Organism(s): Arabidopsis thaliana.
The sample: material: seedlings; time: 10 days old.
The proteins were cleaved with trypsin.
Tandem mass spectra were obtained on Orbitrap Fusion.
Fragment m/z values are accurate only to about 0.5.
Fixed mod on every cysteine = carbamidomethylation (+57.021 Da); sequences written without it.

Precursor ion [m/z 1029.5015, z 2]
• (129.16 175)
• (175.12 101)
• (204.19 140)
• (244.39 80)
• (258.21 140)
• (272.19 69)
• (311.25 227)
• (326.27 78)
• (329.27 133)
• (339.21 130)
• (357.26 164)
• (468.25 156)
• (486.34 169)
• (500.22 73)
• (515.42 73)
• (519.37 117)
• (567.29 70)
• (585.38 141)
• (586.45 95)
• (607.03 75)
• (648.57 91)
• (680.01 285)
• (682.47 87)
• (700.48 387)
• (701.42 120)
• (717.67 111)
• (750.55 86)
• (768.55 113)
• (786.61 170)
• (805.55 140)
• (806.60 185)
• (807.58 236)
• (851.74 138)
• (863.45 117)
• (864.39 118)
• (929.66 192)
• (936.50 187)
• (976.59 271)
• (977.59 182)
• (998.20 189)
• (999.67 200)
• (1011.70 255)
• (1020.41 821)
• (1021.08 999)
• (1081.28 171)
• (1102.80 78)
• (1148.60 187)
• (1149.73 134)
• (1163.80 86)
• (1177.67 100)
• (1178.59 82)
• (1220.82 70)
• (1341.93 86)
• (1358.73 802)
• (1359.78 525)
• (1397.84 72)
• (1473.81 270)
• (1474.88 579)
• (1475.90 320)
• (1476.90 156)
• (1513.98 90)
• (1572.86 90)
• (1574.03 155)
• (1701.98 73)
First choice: EAGVEVDPLGDLNTESERK [secure]
Modified residues: none
Molecular formula: C85H140N24O35
Share of listed intensity explained: 52%
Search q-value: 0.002
Labelled peaks:
ion	m/z
y1-H2O	129.16
b3	258.21
a4	329.27
b4-H2O	339.21
b4	357.26
b5-H2O	468.25
b5	486.34
y4	519.37
b6-H2O	567.29
b6	585.38
y5	648.57
y12(2+)	680.01
b7-H2O	682.47
b7	700.48
b7 M+1	701.42
y15(2+)	851.74
y7	863.45
y17(2+)	929.66
y8	976.59
y8 M+1	977.59
p-H2O(2+)	1020.41
y10	1148.60
y10 M+1	1149.73
b12-H2O	1177.67
b12-H2O M+1	1178.59
y12	1358.73
y12 M+1	1359.78
y13	1473.81
y14	1572.86
y15	1701.98